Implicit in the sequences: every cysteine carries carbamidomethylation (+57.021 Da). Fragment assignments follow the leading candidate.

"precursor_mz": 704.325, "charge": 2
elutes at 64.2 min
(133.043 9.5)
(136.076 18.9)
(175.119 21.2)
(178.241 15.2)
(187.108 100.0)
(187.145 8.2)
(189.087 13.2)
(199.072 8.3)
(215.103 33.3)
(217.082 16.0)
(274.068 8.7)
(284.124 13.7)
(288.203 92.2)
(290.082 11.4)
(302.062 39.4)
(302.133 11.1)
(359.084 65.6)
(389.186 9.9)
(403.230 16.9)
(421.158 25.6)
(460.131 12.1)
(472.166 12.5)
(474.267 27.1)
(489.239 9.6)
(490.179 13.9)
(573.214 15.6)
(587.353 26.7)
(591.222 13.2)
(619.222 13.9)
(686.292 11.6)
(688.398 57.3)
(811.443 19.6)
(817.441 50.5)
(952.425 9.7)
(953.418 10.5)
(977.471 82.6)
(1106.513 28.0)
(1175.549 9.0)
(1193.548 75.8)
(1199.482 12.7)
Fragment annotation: 175.119: y1 | 288.203: y2 | 403.230: y3 | 474.267: y4 | 587.353: y5 | 688.398: y6 | 817.441: y7 | 977.471: y8 | 489.239: y8^2+ | 1106.513: y9 | 1193.548: y10 | 215.103: b2 | 302.133: b3 | 284.124: b3-H2O | 187.108: a2 | 189.087: int SE-CO | 199.072: int SE-H2O | 217.082: int SE | 290.082: int EC | 133.043: imm C(cam)
Potential peptides:
* DVSECETLADLR: 99%
Modified residues: only the fixed ones
Monoisotopic mass: 1406.6348 Da
Explained intensity: 67%
Bonds covered: 10 of 11
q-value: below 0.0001
Measured neutral mass: 1406.635 Da
Order taken from the database: D1-V2

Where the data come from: Biological source: Moorella thermoacetica ATCC 39073. Conditions of this sample: strain: ATCC 39073. Peptides were produced with trypsin as the protease. Precursors were fragmented using HCD; instrument: Orbitrap Fusion Lumos.